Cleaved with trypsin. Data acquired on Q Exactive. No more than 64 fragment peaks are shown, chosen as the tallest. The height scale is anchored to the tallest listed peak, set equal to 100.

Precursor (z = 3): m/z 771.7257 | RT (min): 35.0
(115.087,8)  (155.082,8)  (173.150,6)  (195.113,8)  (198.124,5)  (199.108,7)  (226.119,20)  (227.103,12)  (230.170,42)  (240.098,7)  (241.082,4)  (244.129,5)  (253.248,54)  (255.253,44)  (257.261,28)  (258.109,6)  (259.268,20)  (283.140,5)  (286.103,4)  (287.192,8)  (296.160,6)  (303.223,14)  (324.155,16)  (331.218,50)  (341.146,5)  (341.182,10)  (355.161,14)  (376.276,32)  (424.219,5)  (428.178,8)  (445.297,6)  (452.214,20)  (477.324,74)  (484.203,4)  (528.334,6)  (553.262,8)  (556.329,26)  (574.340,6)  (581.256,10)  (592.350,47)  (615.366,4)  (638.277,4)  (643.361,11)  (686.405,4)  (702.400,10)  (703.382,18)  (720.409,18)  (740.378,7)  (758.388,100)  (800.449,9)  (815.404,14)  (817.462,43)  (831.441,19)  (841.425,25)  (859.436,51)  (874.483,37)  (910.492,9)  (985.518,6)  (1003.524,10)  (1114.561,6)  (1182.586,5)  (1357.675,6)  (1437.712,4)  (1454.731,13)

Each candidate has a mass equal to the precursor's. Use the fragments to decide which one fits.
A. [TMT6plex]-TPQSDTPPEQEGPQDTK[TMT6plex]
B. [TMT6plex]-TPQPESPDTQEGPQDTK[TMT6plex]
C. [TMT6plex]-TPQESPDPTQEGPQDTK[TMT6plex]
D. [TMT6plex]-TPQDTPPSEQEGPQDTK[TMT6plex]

[TMT6plex]-TPQSDTPPEQEGPQDTK[TMT6plex], option A. Totals of matched b and y ions: 15 for A, 10 for B, 10 for C and 10 for D.

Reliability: 99%
Fragment assignments: [(376.28, "y1"), (477.32, "y2"), (592.35, "y3"), (720.41, "y4"), (817.46, "y5"), (874.48, "y6"), (1003.52, "y7"), (1357.68, "y10"), (1454.73, "y11"), (331.22, "b1"), (556.33, "b3"), (643.36, "b4"), (758.39, "b5"), (859.44, "b6"), (1182.59, "b9"), (574.34, "y3-H2O"), (702.40, "y4-H2O"), (703.38, "y4-NH3"), (985.52, "y7-H2O"), (1114.56, "y8-NH3"), (1437.71, "y11-NH3"), (740.38, "b5-H2O"), (841.43, "b6-H2O"), (303.22, "a1"), (528.33, "a3"), (615.37, "a4"), (831.44, "a6"), (155.08, "internal GP"), (195.11, "internal PP"), (198.12, "internal PQ-CO"), (199.11, "internal TP"), (226.12, "internal PQ"), (227.10, "internal PE"), (240.10, "internal EQ-H2O"), (258.11, "internal EQ"), (283.14, "internal GPQ"), (296.16, "internal TPP"), (324.16, "internal PPE"), (341.15, "internal PQD"), (355.16, "internal PEQ"), (428.18, "internal PQSD"), (452.21, "internal PPEQ"), (484.20, "internal PEQE"), (581.26, "internal PPEQE"), (638.28, "internal PPEQEG"), (230.17, "tag ion")]